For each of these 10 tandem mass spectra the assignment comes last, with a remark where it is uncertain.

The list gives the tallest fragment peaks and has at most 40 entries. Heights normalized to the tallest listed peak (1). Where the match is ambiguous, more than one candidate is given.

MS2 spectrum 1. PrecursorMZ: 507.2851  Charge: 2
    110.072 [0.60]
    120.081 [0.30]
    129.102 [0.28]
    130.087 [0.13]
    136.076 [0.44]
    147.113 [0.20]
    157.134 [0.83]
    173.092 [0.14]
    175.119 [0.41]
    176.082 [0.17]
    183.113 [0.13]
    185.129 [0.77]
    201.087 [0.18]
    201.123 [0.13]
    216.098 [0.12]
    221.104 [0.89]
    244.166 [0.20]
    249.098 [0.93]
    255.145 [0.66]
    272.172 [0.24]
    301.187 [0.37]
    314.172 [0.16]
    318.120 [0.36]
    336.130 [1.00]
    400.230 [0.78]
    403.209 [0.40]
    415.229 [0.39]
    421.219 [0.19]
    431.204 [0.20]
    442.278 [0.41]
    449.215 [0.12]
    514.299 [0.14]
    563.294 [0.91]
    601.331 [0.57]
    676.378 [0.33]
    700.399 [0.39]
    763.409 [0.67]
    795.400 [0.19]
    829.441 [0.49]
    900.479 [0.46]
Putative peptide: IAEVSVNGPK
P(correct): 0.99
Calculated monoisotopic mass: 1012.5553 Da; Backbone bonds with an ion: 9 of 9; Measured neutral mass: 1012.556 Da
Matched peaks:
- y1 +K, 147.113
- y2 +P, 244.166
- y3 +G, 301.187
- y4 +N, 415.229
- y5 +V, 514.299
- y6 +S, 601.331
- y7 +V, 700.399
- y8 +E, 829.441
- y9 +A, 900.479
- b2 +IA, 185.129
- b3 +E, 314.172
- y1-H2O, 129.102
- y1-NH3, 130.087
- a2, 157.134

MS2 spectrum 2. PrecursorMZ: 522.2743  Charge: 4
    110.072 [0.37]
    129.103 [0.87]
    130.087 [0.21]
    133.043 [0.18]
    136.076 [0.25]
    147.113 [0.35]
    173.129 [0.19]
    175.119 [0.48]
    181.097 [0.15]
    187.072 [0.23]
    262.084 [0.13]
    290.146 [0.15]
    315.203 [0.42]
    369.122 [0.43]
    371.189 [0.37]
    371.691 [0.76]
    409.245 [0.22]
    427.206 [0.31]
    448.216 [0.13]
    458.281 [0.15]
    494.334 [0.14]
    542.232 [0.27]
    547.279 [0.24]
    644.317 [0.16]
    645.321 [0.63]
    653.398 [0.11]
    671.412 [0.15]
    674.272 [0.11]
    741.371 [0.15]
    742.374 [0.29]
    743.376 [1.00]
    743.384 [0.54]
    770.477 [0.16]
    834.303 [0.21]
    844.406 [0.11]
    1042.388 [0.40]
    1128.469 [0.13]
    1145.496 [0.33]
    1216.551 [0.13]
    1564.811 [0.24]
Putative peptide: KAEAKN[+0.9840]EEEDVAVEVKPAK selected as M+1
P(correct): 0.90
Calculated monoisotopic mass: 2084.0637 Da; Backbone bonds with an ion: 5 of 18; Measured neutral mass: 2085.068 Da (M+1 peak)
Matched peaks:
- y1 +K, 147.113
- y3 +PA, 315.203
- y6 +EVK, 671.412
- y7 +V, 770.477
- b10, 1145.496
- y1-H2O, 129.103
- y1-NH3, 130.087
- y6-H2O, 653.398
- b10-NH3, 1128.469

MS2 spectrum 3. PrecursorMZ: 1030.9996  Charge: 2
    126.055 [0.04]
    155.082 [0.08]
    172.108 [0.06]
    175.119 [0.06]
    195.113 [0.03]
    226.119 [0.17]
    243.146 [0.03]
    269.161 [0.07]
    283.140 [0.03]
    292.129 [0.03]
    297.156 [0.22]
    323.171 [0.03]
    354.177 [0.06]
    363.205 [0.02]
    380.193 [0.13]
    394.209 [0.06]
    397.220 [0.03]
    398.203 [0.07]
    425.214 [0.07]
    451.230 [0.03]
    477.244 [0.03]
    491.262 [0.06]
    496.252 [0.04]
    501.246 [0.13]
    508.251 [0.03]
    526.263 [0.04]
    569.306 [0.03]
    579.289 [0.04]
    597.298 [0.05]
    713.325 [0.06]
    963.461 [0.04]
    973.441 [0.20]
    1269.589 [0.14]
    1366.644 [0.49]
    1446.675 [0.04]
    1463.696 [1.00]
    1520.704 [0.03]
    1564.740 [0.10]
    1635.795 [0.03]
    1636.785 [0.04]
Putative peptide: GAAPGAATPPPAQPYPDYYR selected as M+1
P(correct): 0.95
Calculated monoisotopic mass: 2058.9799 Da; Backbone bonds with an ion: 11 of 19; Measured neutral mass: 2059.985 Da (M+1 peak)
Matched peaks:
- y1 +R, 175.119
- y3 +YY, 501.246
- y5 +PD, 713.325
- y7 +PY, 973.441
- y10 +PAQ, 1269.589
- y11 +P, 1366.644
- y12 +P, 1463.696
- y13 +T, 1564.740
- y14 +A, 1635.795
- b4, 297.156
- b5 +G, 354.177
- b6 +A, 425.214
- b7 +A, 496.252
- b8 +T, 597.298
- y12-NH3, 1446.675
- b8-H2O, 579.289
- a3, 172.108
- a4, 269.161
- a6, 397.220
- a8, 569.306
- internal-PG, 155.082
- internal-PP, 195.113
- internal-QP, 226.119
- internal-PPPA, 363.205
- internal-PPAQ, 394.209
- internal-PGAAT, 398.203
- internal-PPPAQ, 491.262
- y14 13C, 1636.785

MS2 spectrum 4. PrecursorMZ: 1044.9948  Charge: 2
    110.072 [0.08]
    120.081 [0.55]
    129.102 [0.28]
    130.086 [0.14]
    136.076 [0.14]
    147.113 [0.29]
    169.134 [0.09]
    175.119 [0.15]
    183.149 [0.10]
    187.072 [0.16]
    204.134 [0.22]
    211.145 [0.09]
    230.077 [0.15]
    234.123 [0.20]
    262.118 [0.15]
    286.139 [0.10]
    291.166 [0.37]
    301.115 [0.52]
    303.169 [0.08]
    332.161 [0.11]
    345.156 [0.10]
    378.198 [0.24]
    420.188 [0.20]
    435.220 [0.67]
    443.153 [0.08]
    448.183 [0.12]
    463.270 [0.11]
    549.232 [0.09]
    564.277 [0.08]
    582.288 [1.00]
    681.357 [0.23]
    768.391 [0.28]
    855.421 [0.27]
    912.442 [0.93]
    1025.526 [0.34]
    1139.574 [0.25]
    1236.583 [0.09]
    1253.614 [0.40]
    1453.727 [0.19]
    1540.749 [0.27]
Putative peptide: ADNFTSSLNNLGSSVFGSSGK
P(correct): 0.99
Calculated monoisotopic mass: 2087.9760 Da; Backbone bonds with an ion: 18 of 20; Measured neutral mass: 2087.975 Da
Matched peaks:
- y1 +K, 147.113
- y2 +G, 204.134
- y3 +S, 291.166
- y4 +S, 378.198
- y5 +G, 435.220
- y6 +F, 582.288
- y7 +V, 681.357
- y8 +S, 768.391
- y9 +S, 855.421
- y10 +G, 912.442
- y11 +L, 1025.526
- y12 +N, 1139.574
- y13 +N, 1253.614
- y15 +SL, 1453.727
- y16 +S, 1540.749
- b2 +AD, 187.072
- b3 +N, 301.115
- b4 +F, 448.183
- b5 +T, 549.232
- y1-H2O, 129.102
- y1-NH3, 130.086
- y6-H2O, 564.277
- y13-NH3, 1236.583
- a4, 420.188
- internal-DN, 230.077
- internal-NF-CO, 234.123
- internal-NF, 262.118
- imm(F), 120.081

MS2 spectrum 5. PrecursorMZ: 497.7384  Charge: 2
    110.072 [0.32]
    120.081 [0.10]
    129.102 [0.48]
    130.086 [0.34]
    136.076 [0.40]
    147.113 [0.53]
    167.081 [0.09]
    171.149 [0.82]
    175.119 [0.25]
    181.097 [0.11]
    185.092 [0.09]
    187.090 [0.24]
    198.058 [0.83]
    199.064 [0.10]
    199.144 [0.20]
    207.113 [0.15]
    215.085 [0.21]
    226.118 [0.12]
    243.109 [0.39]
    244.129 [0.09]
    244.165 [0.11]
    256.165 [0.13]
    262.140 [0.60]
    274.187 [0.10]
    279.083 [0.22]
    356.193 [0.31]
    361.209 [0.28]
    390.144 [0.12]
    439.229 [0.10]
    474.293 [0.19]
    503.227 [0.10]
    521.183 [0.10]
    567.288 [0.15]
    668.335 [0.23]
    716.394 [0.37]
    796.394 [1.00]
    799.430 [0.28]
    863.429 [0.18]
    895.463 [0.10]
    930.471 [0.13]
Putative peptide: MM[+15.9949]NQLVDK
P(correct): 0.90
Runners-up: M[+15.9949]MNQLVDK - 0.10
The site of the modification is ambiguous.
Calculated monoisotopic mass: 993.4623 Da; Backbone bonds with an ion: 6 of 7; Measured neutral mass: 993.462 Da
Matched peaks (top candidate):
- y1 +K, 147.113
- y2 +D, 262.140
- y3 +V, 361.209
- y4 +L, 474.293
- y6 +NQ, 716.394
- y7 +M[+15.9949], 863.429
- b2 +MM[+15.9949], 279.083
- b4 +NQ, 521.183
- y1-H2O, 129.102
- y1-NH3, 130.086
- y2-H2O, 244.129
- y7-CH4SO, 799.430
- b2-CH4SO, 215.085
- internal-NQL, 356.193
- internal-M[+15.9949]NQ, 390.144
- internal-M[+15.9949]NQL, 503.227

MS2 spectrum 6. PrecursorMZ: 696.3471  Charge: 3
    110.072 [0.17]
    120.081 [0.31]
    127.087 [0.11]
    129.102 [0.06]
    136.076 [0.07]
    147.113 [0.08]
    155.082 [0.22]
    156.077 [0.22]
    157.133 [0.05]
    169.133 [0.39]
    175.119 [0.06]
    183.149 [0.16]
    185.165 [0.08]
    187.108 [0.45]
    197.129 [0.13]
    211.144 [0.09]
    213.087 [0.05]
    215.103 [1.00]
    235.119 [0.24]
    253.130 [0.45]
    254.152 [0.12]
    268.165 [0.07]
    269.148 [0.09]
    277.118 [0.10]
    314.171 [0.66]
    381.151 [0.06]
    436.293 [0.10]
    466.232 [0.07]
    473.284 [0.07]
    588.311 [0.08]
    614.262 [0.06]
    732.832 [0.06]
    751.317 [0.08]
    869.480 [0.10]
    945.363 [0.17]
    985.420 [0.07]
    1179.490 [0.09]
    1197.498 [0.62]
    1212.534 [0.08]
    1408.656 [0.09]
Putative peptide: DVVLPVGPLPDFSHTMEPH
P(correct): 0.99
Calculated monoisotopic mass: 2086.0194 Da; Backbone bonds with an ion: 9 of 18; Measured neutral mass: 2086.019 Da
Matched peaks:
- y1 +H, 156.077
- y2 +P, 253.130
- y5 +TME, 614.262
- y6 +H, 751.317
- y8 +FS, 985.420
- y10 +PD, 1197.498
- y13^2+ +GPL, 732.832
- b2 +DV, 215.103
- b3 +V, 314.171
- y2-H2O, 235.119
- y10-H2O, 1179.490
- a2, 187.108
- internal-GP-CO, 127.087
- internal-GP, 155.082
- internal-PV-CO, 169.133
- internal-LP-CO, 183.149
- internal-PV, 197.129
- internal-LP, 211.144
- internal-PD, 213.087
- internal-PVG, 254.152
- internal-GPL, 268.165
- imm(H), 110.072
- imm(F), 120.081

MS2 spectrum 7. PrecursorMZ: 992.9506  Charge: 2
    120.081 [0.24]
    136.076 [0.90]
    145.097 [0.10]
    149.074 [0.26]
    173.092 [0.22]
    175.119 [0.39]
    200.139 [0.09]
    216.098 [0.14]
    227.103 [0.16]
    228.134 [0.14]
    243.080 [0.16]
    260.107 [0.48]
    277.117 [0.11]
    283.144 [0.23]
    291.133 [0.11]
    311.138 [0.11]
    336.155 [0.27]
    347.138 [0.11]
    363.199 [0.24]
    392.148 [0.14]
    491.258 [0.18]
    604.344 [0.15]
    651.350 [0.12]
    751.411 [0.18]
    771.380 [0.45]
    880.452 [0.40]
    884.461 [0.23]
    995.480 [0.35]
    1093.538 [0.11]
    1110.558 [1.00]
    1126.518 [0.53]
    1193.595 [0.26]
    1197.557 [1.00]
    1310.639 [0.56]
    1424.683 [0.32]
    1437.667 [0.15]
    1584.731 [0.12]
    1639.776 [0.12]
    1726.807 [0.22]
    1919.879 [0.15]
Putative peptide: TAYFEDM[+15.9949]PEIGTFQYR selected as M+1
P(correct): 0.75
Runners-up: something unlisted - 0.25
Measured neutral mass: 1983.887 Da (M+1 peak)
Matched peaks:
- y1 +R, 175.119
- y6, 771.380
- y7 +I, 884.461
- y9 +PE, 1110.558
- b2 +TA, 173.092
- b3 +Y, 336.155
- y9-NH3, 1093.538
- y10-CH4SO, 1193.595
- y12-CH4SO, 1437.667
- y13-CH4SO, 1584.731
- a2, 145.097
- internal-FED, 392.148
- imm(F), 120.081
- imm(Y), 136.076

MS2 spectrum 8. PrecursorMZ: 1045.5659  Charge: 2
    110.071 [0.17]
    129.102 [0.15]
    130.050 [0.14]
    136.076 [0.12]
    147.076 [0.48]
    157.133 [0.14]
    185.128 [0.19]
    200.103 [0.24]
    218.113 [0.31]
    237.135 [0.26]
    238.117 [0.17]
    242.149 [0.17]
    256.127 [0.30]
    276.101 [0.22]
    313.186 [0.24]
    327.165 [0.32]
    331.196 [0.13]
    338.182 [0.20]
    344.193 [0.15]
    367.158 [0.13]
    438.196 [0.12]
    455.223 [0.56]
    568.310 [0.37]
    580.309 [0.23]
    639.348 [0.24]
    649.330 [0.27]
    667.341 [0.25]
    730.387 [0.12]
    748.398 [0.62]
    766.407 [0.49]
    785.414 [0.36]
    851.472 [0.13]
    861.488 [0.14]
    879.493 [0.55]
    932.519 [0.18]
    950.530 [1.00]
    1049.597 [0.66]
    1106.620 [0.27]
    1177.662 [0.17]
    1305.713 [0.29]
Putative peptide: VHTLESVLAVGAQPSAAQLAQ
P(correct): 0.99
Calculated monoisotopic mass: 2089.1168 Da; Backbone bonds with an ion: 14 of 20; Measured neutral mass: 2089.117 Da
Matched peaks:
- y1 +Q, 147.076
- y2 +A, 218.113
- y3 +L, 331.196
- y8, 785.414
- b2 +VH, 237.135
- b3 +T, 338.182
- b5 +LE, 580.309
- b6 +S, 667.341
- b7 +V, 766.407
- b8 +L, 879.493
- b9 +A, 950.530
- b10 +V, 1049.597
- b11 +G, 1106.620
- b12 +A, 1177.662
- b13 +Q, 1305.713
- y1-NH3, 130.050
- y2-H2O, 200.103
- y3-H2O, 313.186
- b6-H2O, 649.330
- b7-H2O, 748.398
- b8-H2O, 861.488
- b9-H2O, 932.519
- a6, 639.348
- internal-LA-CO, 157.133
- internal-LA, 185.128
- internal-PSA-H2O, 238.117
- internal-QL, 242.149
- internal-PSA, 256.127
- internal-PSAA, 327.165
- internal-PSAAQ, 455.223
- internal-PSAAQL, 568.310
- imm(H), 110.071

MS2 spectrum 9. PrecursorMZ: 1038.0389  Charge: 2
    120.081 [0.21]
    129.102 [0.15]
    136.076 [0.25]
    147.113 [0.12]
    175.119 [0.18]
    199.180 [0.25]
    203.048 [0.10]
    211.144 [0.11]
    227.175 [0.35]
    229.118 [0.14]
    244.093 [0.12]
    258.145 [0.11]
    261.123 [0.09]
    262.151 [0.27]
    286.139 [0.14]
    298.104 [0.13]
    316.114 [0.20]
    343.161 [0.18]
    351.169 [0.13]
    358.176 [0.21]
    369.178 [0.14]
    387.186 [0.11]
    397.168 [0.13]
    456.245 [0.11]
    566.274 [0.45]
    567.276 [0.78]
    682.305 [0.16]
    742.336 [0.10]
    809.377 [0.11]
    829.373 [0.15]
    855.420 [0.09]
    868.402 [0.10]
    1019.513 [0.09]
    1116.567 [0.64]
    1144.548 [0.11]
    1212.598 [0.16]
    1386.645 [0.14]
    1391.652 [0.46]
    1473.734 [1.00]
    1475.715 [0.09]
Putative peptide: MVSLGLPPYPPLPATYDSR selected as M+1
P(correct): 0.90
Calculated monoisotopic mass: 2073.0605 Da; Backbone bonds with an ion: 6 of 18; Measured neutral mass: 2074.063 Da (M+1 peak)
Matched peaks:
- y1 +R, 175.119
- y2 +S, 262.151
- y7, 809.377
- y9 +PL, 1019.513
- y10 +P, 1116.567
- y13 +PPY, 1473.734
- internal-SLG, 258.145
- internal-PPY, 358.176
- imm(Y), 136.076

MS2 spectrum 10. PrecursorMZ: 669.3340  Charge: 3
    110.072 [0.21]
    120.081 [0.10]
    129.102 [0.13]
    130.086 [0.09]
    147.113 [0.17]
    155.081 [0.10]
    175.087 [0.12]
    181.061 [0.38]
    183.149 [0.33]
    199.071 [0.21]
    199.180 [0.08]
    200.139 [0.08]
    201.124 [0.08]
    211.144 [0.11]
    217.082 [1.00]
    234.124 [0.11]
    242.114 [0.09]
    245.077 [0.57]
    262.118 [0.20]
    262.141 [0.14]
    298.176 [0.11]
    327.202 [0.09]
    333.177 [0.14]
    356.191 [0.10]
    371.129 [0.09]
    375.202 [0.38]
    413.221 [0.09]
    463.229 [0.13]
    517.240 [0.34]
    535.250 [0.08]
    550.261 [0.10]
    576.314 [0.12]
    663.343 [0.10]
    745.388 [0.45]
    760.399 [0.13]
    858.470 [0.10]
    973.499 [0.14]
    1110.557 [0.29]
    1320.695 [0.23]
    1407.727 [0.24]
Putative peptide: DESGPISPLHDIPLW[+15.9949]ADK
P(correct): 0.75
Runners-up: something unlisted - 0.25
Measured neutral mass: 2004.980 Da
Matched peaks:
- y1 +K, 147.113
- y2 +D, 262.141
- y3 +A, 333.177
- y4 +W[+15.9949], 535.250
- y6 +PL, 745.388
- y7 +I, 858.470
- y8 +D, 973.499
- y9 +H, 1110.557
- y11 +PL, 1320.695
- y12 +S, 1407.727
- b2 +DE, 245.077
- y1-H2O, 129.102
- y1-NH3, 130.086
- y4-H2O, 517.240
- a2, 217.082
- internal-GP, 155.081
- internal-PI-CO, 183.149
- internal-IS, 201.124
- internal-PI, 211.144
- internal-SGP, 242.114
- internal-PIS, 298.176
- internal-PLW[+15.9949], 413.221
- internal-PLHD, 463.229
- internal-PLHDI, 576.314
- imm(H), 110.072

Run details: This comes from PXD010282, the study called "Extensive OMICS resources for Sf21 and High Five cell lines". Organisms in this study: Spodoptera frugiperda and Trichoplusia ni. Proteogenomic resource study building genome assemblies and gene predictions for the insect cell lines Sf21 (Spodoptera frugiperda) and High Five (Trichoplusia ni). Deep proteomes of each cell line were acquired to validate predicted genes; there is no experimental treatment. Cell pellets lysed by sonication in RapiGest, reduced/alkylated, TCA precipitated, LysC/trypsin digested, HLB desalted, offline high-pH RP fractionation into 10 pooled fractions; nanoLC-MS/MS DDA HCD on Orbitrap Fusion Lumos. The protease used was trypsin. Charge deconvolution was applied to those fragments whose charge was readable.